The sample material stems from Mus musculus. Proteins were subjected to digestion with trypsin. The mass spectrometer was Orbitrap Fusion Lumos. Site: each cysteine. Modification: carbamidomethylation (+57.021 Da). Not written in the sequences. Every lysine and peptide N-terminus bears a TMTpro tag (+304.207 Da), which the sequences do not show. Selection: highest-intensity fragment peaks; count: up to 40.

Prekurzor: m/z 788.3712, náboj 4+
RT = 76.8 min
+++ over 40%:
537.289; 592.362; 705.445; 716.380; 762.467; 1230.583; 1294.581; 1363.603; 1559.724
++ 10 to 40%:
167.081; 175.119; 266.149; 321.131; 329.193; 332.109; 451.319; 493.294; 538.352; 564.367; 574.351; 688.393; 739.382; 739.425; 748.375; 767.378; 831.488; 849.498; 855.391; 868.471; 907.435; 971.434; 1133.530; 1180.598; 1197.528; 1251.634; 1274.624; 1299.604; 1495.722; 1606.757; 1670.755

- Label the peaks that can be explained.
  175.119 [y1 +R], 537.289 [y5], 767.378 [y7 +TE], 971.434 [y9 +GM[+15.9949]], 1197.528 [y11 +PE], 1294.581 [y12 +P], 493.294 [b2 +TS], 592.362 [b3 +V], 705.445 [b4 +L], 762.467 [b5 +G], 849.498 [b6 +S], 1180.598 [b9 +SED], 1251.634 [b10 +A], 907.435 [y9-CH4SO], 1133.530 [y11-CH4SO], 1230.583 [y12-CH4SO], 1363.603 [y13-H3PO4], 1559.724 [y15-H3PO4], 574.351 [b3-H2O], 831.488 [b6-H2O], 564.367 [a3], 332.109 [SED internal]

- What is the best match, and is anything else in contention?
  TSVLGSSEDAIEPVS[+79.9663]PPEGM[+15.9949]TEPGHAR 0.99

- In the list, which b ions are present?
  b2, b3, b4, b5, b6, b9 and b10.

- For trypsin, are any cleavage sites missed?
  None were missed.

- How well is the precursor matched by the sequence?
  Computed m/z 788.3710, giving +0.3 ppm error.